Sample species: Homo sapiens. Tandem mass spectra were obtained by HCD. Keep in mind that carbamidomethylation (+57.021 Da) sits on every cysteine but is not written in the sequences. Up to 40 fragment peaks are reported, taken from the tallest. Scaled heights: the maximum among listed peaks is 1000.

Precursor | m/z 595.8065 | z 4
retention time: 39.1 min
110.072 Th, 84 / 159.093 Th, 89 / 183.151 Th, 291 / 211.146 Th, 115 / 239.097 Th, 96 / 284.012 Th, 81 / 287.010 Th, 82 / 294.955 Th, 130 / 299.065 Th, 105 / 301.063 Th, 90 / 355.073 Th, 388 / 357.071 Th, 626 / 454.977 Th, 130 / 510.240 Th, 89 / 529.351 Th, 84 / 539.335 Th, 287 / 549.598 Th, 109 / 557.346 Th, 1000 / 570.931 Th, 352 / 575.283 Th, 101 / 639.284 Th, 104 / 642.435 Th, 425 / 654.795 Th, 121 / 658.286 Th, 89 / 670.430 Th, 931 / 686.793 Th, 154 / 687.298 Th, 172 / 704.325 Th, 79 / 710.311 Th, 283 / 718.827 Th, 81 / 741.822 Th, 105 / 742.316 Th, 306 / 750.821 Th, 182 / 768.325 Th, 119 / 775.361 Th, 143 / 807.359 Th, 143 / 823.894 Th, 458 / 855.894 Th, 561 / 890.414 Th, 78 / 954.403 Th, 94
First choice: RLLSSIPIQGHSHWEETSM(ox)R, probability 99%
Elemental formula: C102H162N32O32S | Monoisotopic mass: 2379.1754 Da | Cleavages seen: 10 of 19 | Species: Homo sapiens | Order not fixed by the main ion series: R1-S5, H11-H13, T17-R20
Explained peaks:
110.07,imm(H)
159.09,imm(W)
183.15,internal-IP-CO
211.15,internal-IP
510.24,y4+
529.35,a5+
539.34,b5-H2O+
557.35,b5+
570.93,y14+++
575.28,y5-CH4SO+
639.28,y5+
642.44,a6+
654.80,y11-CH4SO++
658.29,y10++
670.43,b6+
686.79,y11++
687.30,y11++ isotope
704.33,y6-CH4SO+
718.83,y12-CH4SO++
741.82,y12-H2O++
742.32,y12-NH3++
750.82,y12++
768.33,y6+
807.36,y13++
823.89,y14-CH4SO++
855.89,y14++
954.40,y7+